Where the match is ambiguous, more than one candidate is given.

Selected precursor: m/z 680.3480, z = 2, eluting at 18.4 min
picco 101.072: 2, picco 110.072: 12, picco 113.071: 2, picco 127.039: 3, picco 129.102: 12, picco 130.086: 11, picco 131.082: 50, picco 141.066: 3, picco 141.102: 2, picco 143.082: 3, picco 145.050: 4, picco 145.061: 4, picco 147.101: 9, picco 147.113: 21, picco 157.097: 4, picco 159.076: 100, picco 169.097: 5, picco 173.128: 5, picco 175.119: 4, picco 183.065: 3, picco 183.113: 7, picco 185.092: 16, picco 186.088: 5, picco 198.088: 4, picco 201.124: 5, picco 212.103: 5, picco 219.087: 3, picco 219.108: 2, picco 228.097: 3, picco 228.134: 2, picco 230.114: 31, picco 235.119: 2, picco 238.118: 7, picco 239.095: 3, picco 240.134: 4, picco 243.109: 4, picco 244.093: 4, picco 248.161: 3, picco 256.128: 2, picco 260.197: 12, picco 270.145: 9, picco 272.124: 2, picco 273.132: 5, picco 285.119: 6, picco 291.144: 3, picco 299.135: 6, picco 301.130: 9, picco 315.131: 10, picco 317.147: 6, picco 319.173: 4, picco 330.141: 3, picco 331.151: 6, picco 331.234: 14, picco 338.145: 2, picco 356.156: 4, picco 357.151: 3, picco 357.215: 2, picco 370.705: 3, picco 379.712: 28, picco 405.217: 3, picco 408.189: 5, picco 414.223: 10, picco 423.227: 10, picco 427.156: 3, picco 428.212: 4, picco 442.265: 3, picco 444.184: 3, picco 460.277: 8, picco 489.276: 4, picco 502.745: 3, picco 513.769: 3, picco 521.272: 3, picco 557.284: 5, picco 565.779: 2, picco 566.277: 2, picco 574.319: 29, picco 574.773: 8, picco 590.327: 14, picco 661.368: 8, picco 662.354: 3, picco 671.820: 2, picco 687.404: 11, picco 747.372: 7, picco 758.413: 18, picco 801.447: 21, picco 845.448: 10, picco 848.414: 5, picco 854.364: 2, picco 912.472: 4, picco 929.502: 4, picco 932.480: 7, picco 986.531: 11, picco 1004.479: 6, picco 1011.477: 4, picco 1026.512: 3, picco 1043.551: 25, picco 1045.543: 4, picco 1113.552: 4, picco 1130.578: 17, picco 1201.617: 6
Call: SAASGGQNINEALK
Match confidence: 0.99
Other contenders: none in contention
Modifications: none | Intensity explained: 57% | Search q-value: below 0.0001 | Protein match: EFHB C-terminal EF-hand domain-containing protein (CHLRE_18g749947v5, A0A2K3CNK8)
Fragment annotation: 101.072 = Q immonium; 129.102 = y_1-H2O; 130.086 = y_1-NH3; 131.082 = a_2; 141.066 = b_2-H2O; 143.082 = AA internal; 145.061 = SG internal; 147.113 = y_1; 159.076 = b_2; 186.088 = GQ internal; 212.103 = b_3-H2O; 228.134 = NI internal; 230.114 = b_3; 243.109 = QN internal; 244.093 = NE internal; 260.197 = y_2; 299.135 = b_4-H2O; 315.131 = NEA internal; 317.147 = b_4; 330.141 = SGGQ internal; 331.234 = y_3; 356.156 = b_5-H2O; 357.151 = GGQN internal; 428.212 = INEA internal; 442.265 = y_4-H2O; 460.277 = y_4; 513.769 = y_10-NH3(2+); 574.319 = y_5; 687.404 = y_6; 801.447 = y_7; 912.472 = y_8-NH3; 929.502 = y_8; 986.531 = y_9; 1043.551 = y_10; 1113.552 = y_11-NH3; 1130.578 = y_11; 1201.617 = y_12

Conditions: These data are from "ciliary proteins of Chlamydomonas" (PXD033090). Sample origin: Chlamydomonas reinhardtii. The sample: strain: 21gr (CC-1690, mt+); genotype: wild type; material: cilia. Digestion: trypsin. MS instrument: Q Exactive HF | fragmentation: HCD.